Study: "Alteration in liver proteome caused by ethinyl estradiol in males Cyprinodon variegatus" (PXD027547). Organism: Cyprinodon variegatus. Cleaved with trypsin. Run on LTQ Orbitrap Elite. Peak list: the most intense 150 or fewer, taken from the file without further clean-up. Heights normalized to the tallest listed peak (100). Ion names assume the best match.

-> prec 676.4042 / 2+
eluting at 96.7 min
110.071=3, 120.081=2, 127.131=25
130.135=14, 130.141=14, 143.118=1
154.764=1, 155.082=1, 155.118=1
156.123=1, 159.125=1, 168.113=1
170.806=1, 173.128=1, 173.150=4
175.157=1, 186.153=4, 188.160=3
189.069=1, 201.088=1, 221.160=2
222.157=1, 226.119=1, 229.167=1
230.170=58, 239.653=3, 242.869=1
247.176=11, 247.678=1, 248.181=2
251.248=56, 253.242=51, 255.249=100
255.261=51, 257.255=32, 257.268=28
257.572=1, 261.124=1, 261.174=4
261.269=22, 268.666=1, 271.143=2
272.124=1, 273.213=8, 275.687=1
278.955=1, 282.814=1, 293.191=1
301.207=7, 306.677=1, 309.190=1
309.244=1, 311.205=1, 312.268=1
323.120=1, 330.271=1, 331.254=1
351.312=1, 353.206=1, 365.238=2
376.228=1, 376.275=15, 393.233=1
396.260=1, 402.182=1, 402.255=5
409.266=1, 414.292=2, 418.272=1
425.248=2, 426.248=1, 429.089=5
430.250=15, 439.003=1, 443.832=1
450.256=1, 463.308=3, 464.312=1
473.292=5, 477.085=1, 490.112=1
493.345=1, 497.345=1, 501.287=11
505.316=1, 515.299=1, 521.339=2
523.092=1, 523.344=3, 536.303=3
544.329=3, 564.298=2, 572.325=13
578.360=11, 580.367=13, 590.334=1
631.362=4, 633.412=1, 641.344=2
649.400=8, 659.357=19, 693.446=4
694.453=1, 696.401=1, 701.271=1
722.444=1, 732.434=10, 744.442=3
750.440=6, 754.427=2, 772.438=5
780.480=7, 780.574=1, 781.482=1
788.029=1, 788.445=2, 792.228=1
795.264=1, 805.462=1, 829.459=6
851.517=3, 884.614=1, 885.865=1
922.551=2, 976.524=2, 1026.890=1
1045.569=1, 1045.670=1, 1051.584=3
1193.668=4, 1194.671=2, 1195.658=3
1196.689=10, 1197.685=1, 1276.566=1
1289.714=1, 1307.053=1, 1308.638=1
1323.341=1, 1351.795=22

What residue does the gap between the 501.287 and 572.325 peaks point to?
The interval measures 71.038 and matches alanine (A), residue mass 71.037.

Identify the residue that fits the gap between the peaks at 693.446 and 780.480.
Gap of 87.034 observed, consistent with residue mass 87.032 for serine (S).

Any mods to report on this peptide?
Reportable modification: yes; a TMT 6/10/11-plex tag on the N-terminus and a TMT 6/10/11-plex tag on K9.

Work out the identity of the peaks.
mz,ion
376.28,y1+ +K(+229.16)
523.34,y2+ +F
580.37,y3+ +G
693.45,y4+ +I
780.48,y5+ +S
851.52,y6+ +A
922.55,y7+ +A
1051.58,y8+ +E
301.21,b1+ +(+229.16)-A
430.25,b2+ +E
501.29,b3+ +A
572.33,b4+ +A
659.36,b5+ +S
772.44,b6+ +I
829.46,b7+ +G
976.52,b8+ +F
641.34,b5-H2O+
754.43,b6-H2O+
273.21,a1+
402.26,a2+
473.29,a3+
544.33,a4+
631.36,a5+
744.44,a6+
1351.80,p+
272.12,int EAA
120.08,immonium F
230.17,intact tag
127.13,reporter ion
130.14,reporter ion
130.14,reporter ion
694.45,y4+ isotope
781.48,y5+ isotope

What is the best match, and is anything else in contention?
{"(+229.16)-AEAASIGFK(+229.16)": "secure, 99%"}